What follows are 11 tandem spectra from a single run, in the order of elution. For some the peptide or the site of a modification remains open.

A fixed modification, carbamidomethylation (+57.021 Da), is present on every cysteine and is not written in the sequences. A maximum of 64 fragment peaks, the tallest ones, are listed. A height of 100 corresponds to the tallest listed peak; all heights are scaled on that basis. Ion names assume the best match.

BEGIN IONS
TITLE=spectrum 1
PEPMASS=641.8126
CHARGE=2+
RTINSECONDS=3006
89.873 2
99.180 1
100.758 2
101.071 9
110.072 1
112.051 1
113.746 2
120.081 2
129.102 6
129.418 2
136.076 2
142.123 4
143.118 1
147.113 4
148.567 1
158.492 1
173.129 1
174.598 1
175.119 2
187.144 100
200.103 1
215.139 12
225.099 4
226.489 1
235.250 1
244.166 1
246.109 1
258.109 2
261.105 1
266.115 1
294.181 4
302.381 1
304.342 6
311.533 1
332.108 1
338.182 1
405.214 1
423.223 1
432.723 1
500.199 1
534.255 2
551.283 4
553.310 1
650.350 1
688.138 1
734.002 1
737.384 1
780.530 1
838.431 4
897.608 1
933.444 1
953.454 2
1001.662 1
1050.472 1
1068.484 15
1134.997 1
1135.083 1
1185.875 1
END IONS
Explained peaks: nothing assigned
Suggested sequence: not identified

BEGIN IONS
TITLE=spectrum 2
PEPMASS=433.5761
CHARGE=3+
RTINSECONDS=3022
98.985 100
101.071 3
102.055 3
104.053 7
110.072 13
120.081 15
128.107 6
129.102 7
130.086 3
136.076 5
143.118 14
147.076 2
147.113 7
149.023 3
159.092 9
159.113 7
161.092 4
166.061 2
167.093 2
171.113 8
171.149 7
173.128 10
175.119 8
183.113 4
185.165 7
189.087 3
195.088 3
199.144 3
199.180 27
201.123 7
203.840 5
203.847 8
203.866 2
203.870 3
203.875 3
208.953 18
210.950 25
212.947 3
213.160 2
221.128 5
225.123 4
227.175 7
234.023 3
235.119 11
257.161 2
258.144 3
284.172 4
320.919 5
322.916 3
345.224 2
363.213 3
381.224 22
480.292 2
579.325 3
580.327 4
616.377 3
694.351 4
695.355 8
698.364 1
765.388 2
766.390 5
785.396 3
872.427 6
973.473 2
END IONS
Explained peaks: 147.113: y1 +K, 284.172: y2 +H, 381.224: y3 +P, 480.292: y4 +V, 698.364: y6 +SM, 785.396: y7 +S, 872.427: y8 +S, 973.473: y9 +T, 227.175: b2 +LL, 129.102: y1-H2O, 130.086: y1-NH3, 363.213: y3-H2O, 199.180: a2, 104.053: M immonium, 110.072: H immonium
Suggested sequence: LLVTSSSMVPHK (0.99)
Calculated monoisotopic mass: 1297.7064 Da | Precursor error: +0.0 ppm | Order not fixed by the main ion series: S7-M8

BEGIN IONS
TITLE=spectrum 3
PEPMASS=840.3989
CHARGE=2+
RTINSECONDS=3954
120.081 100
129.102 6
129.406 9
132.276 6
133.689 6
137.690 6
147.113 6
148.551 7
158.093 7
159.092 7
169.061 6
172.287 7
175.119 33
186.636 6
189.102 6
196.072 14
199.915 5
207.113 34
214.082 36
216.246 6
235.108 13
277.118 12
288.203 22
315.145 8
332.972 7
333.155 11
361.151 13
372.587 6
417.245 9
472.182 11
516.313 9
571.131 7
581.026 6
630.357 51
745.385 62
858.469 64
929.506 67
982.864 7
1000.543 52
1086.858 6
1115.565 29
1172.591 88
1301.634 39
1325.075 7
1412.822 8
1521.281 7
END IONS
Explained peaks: 175.119: y1 +R, 288.203: y2 +I, 417.245: y3 +E, 516.313: y4 +V, 630.357: y5 +N, 745.385: y6 +D, 858.469: y7 +I, 929.506: y8 +A, 1000.543: y9 +A, 1115.565: y10 +D, 1172.591: y11 +G, 1301.634: y12 +Q[+0.9840], 158.093: y1-NH3, 214.082: b3-H2O, 361.151: b4-H2O, 207.113: internal SF-CO, 235.108: internal SF, 277.118: internal FQ[+0.9840], 120.081: F immonium
Suggested sequence: GSSFQ[+0.9840]GDAAIDNVEIR (0.90)
Calculated monoisotopic mass: 1678.7798 Da | Precursor error: +2.0 ppm | Order not fixed by the main ion series: G1-F4

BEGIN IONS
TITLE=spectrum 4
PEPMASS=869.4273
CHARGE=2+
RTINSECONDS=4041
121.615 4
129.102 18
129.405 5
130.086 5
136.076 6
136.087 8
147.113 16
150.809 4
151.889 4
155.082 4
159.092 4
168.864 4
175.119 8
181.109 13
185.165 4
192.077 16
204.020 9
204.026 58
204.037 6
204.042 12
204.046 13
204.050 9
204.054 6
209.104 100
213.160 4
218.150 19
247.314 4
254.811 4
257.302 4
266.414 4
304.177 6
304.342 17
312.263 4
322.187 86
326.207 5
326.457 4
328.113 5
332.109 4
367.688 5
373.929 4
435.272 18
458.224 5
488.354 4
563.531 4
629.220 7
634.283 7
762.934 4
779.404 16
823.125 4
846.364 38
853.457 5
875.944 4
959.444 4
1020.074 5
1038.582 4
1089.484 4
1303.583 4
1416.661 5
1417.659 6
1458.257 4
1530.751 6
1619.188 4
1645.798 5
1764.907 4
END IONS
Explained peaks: 147.113: y1 +K, 218.150: y2 +A, 634.283: y5 +DWD, 846.364: y7 +PD, 959.444: y8 +I, 1303.583: y11 +SQE, 1416.661: y12 +L, 209.104: b2 +AH, 322.187: b3 +L, 435.272: b4 +L, 779.404: b7 +SQE, 129.102: y1-H2O, 130.086: y1-NH3, 304.177: b3-H2O, 181.109: a2, 328.113: internal PDD, 458.224: internal LSQE, 629.220: internal PDDWD, 159.092: W immonium, 1417.659: y12 13C
Suggested sequence: AHLLSQEIPDDWDAK (0.99)
Calculated monoisotopic mass: 1736.8370 Da | Precursor error: +1.8 ppm | Order not fixed by the main ion series: A1-H2, S5-E7, P9-D10, D11-D13

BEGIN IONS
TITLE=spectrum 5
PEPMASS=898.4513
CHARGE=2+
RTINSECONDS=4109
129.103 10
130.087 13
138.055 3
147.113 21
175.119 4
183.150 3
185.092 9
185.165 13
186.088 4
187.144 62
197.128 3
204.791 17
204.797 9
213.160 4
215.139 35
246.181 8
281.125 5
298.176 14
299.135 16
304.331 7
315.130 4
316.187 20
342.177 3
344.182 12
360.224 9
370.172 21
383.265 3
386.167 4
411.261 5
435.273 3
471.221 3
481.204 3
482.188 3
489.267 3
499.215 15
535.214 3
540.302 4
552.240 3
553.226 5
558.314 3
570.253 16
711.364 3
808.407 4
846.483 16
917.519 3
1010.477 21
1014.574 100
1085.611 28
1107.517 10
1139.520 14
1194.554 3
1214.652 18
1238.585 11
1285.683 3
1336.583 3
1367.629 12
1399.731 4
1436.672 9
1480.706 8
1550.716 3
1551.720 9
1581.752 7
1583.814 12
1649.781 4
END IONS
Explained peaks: 147.113: y1 +K, 246.181: y2 +V, 360.224: y3 +N, 489.267: y4 +E, 1010.477: y9, 1139.520: y10 +E, 1238.585: y11 +V, 1367.629: y12 +E, 1480.706: y13 +L, 1581.752: y14 +T, 215.139: b2 +TI, 316.187: b3 +T, 558.314: b5 +LE, 1107.517: b10, 1194.554: b11 +S, 1436.672: b13 +IE, 1550.716: b14 +N, 1649.781: b15 +V, 129.103: y1-H2O, 130.087: y1-NH3, 197.128: b2-H2O, 298.176: b3-H2O, 411.261: b4-H2O, 540.302: b5-H2O, 187.144: a2, 185.092: internal PS, 344.182: internal TLE
Suggested sequence: TITLEVEPSDSIENVK with a sodium ion in place of a proton (+21.982 Da); the site is not settled (0.90)

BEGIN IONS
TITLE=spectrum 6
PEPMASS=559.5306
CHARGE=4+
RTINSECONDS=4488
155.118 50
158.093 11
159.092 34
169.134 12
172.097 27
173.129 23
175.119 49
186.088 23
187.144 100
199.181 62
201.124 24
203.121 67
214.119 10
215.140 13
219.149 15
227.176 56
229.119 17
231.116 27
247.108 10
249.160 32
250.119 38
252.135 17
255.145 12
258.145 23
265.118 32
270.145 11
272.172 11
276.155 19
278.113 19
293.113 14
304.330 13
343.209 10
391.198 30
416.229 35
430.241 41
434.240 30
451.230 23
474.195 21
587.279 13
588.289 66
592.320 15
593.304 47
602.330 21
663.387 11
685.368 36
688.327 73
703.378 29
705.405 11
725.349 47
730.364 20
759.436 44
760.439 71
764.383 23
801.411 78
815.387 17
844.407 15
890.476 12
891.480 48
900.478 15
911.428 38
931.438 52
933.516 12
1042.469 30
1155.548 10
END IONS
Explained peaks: 175.119: y1 +R, 451.230: y3 +FE, 588.289: y4 +H, 725.349: y5 +H, 911.428: y6 +W, 1042.469: y7 +M, 1155.548: y8 +L, 434.240: b4, 602.330: b6 +PA, 703.378: b7 +T, 158.093: y1-NH3, 416.229: b4-H2O, 685.368: b7-H2O, 252.135: internal TPA-H2O, 270.145: internal TPA, 391.198: internal NYL, 159.092: W immonium
Suggested sequence: KGFTPATVNYLMWHHFER with an M+1 precursor (0.99)
Calculated monoisotopic mass: 2233.0891 Da | Order not fixed by the main ion series: K1-T4, P5-A6, V8-Y10, F16-E17

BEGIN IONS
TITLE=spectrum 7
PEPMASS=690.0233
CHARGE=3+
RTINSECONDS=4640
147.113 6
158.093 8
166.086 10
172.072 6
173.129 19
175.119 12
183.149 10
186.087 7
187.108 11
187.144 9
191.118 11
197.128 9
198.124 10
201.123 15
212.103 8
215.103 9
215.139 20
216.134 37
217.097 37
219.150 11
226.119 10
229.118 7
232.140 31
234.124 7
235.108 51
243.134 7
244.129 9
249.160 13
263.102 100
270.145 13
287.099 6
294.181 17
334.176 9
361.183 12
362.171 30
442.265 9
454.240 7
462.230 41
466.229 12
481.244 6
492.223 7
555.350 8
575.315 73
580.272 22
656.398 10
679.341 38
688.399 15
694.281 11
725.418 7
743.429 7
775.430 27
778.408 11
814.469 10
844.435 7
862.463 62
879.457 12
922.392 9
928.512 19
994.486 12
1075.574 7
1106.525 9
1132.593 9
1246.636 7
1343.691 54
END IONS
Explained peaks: 175.119: y1 +R, 232.140: y2 +G, 361.183: y3 +E, 462.230: y4 +T, 575.315: y5 +L, 688.399: y6 +I, 775.430: y7 +S, 862.463: y8 +S, 1075.574: y11 +GGV, 1132.593: y12 +G, 1246.636: y13 +N, 1343.691: y14 +P, 263.102: b2 +FD, 362.171: b3 +V, 1106.525: b11, 158.093: y1-NH3, 844.435: y17-H2O++, 235.108: a2, 334.176: a3, 172.072: internal NG, 173.129: internal SI-CO, 187.108: internal VS, 187.144: internal LT-CO, 197.128: internal LT-H2O, 198.124: internal SK-H2O, 201.123: internal SI, 212.103: internal PN, 215.103: internal DV, 215.139: internal LT, 216.134: internal SK, 226.119: internal GVS-H2O, 244.129: internal GVS
Suggested sequence: FDVFSKPNGGGVSSILTEGR with an M+1 precursor (0.99)
Calculated monoisotopic mass: 2066.0433 Da | Order not fixed by the main ion series: F1-D2, F4-K6

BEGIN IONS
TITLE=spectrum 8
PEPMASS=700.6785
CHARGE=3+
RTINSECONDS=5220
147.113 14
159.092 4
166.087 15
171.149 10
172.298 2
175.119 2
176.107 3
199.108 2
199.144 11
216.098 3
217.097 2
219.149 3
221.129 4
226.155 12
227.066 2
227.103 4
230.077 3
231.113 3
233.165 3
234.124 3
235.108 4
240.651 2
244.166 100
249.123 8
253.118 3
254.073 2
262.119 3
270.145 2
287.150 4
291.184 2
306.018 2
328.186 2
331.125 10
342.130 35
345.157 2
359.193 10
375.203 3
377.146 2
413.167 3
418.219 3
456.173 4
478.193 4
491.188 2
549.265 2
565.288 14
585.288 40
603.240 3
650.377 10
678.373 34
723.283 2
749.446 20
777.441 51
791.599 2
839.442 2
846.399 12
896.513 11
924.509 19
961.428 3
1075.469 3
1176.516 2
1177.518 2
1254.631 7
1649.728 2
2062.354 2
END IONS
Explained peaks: nothing assigned
Suggested sequence: none found

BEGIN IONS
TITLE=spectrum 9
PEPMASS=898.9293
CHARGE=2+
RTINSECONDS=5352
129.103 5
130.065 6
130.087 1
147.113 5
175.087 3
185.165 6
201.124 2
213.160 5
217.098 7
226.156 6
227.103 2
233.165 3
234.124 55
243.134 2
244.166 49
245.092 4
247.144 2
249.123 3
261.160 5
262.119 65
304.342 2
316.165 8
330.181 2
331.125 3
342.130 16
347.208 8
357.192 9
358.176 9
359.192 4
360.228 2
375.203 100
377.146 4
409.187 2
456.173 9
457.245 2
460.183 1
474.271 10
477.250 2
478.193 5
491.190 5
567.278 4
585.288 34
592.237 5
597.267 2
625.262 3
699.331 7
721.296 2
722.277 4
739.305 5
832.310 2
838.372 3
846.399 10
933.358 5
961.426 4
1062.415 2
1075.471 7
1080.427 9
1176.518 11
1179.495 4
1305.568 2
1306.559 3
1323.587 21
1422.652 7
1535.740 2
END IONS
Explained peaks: nothing assigned
Suggested sequence: no peptide assigned

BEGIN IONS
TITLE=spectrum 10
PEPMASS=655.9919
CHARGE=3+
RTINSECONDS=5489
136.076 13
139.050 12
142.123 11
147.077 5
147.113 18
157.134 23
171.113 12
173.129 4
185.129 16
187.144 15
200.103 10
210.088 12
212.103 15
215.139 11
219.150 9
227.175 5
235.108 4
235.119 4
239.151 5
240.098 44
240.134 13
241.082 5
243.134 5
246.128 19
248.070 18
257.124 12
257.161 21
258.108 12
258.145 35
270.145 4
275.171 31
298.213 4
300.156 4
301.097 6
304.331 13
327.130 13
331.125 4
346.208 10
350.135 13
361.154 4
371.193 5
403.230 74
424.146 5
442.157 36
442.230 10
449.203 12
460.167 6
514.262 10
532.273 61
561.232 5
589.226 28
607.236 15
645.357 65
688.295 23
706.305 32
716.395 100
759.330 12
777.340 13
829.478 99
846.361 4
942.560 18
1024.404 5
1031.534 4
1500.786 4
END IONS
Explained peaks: 147.113: y1 +K, 275.171: y2 +Q, 346.208: y3 +A, 403.230: y4 +G, 532.273: y5 +E, 645.357: y6 +L, 716.395: y7 +A, 829.478: y8 +L, 942.560: y9 +I, 258.108: b2 +EQ, 460.167: b4 +SD, 607.236: b5 +F, 706.305: b6 +V, 777.340: b7 +A, 1024.404: b9 +SC, 257.161: y2-H2O, 258.145: y2-NH3, 514.262: y5-H2O, 240.098: b2-H2O, 241.082: b2-NH3, 327.130: b3-H2O, 442.157: b4-H2O, 589.226: b5-H2O, 688.295: b6-H2O, 759.330: b7-H2O, 846.361: b8-H2O, 157.134: internal LA-CO, 171.113: internal VA, 185.129: internal LA, 200.103: internal AQ, 215.139: internal LE-CO, 227.175: internal IL, 243.134: internal LE, 248.070: internal SC, 257.124: internal GAQ, 298.213: internal ILA, 300.156: internal LEG, 331.125: internal QSD, 350.135: internal SDF, 361.154: internal SCI, 371.193: internal ALEG, 449.203: internal SDFV
Suggested sequence: EQSDFVASCILALEGAQK (0.99)
Calculated monoisotopic mass: 1964.9513 Da | Precursor error: +1.3 ppm | Order not fixed by the main ion series: E1-Q2, S3-D4, S8-C9

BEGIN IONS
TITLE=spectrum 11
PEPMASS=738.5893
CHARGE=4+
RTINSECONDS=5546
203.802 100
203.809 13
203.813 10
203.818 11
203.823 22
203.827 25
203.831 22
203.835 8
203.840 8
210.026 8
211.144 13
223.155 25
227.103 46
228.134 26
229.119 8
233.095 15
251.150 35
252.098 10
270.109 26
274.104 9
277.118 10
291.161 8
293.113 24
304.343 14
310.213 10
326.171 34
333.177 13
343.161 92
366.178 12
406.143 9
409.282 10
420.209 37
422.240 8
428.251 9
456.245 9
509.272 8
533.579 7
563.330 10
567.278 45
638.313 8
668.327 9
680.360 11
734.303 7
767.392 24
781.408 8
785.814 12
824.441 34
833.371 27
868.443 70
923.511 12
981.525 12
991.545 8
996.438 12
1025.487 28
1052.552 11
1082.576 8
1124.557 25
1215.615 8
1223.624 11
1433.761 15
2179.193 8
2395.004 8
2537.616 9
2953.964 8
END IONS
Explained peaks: 333.177: y3 +EGK, 420.209: y4 +S, 567.278: y5 +F, 680.360: y6 +I, 767.392: y7 +S, 868.443: y8 +T, 981.525: y9 +L, 1082.576: y10 +T, 251.150: b2 +HI, 366.178: b3 +D, 223.155: a2, 274.104: internal SEG
Suggested sequence: HIDCAYAYSNEDEIGETLTSIFSEGK with an M+2 precursor (0.85)
Calculated monoisotopic mass: 2948.3022 Da | Order not fixed by the main ion series: H1-I2, C4-E16, E24-K26

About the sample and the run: For digestion, trypsin was used. Run on Q Exactive.